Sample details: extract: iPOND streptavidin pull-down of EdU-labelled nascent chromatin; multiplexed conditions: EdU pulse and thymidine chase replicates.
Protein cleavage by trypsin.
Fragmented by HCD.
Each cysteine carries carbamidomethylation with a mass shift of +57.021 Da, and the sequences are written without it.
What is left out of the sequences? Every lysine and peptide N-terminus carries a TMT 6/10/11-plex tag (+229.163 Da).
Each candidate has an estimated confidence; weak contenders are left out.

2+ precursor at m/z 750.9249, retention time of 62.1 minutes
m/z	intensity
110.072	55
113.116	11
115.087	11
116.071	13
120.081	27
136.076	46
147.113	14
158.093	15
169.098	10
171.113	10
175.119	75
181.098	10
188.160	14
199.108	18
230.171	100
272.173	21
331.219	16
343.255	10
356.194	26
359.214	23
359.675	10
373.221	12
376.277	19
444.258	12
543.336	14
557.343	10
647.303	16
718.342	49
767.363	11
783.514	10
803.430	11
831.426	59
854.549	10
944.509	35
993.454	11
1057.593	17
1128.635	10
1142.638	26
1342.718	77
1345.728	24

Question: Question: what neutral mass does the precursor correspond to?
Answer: In daltons, 1499.835, from (m/z − 1.00728) × 2.

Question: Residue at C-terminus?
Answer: Arginine, i.e. R.

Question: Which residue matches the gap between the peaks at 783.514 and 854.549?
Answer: The spacing of 71.035 matches alanine (A), whose residue mass is 71.037.

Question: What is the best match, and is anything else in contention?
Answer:
1. ECQALILAPTR: 0.99

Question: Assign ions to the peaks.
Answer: y1-NH3 at 158.093; int(AP) at 169.098; int(PT-CO) at 171.113; y1 at 175.119; int(PT-H2O) at 181.098; int(PT) at 199.108; intact tag at 230.171; a1 at 331.219; y3-NH3 at 356.194; b1 at 359.214; y3 at 373.221; y4 at 444.258; y5 at 557.343; b3 at 647.303; b4 at 718.342; y7 at 783.514; a5 at 803.430; b5 at 831.426; y8 at 854.549; b6 at 944.509; b7 at 1057.593; b8 at 1128.635; y10 at 1142.638

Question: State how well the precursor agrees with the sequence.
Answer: theoretical_mz=750.9239; error=+1.3 ppm.

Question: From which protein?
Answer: Eukaryotic initiation factor 4A (eIF4A, Q02748), residues 98 to 108; the same sequence is also encoded elsewhere (other genes: 1).

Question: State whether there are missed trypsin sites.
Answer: Missed cleavages: none.

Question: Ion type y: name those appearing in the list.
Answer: y1, y3, y4, y5, y7, y8 and y10.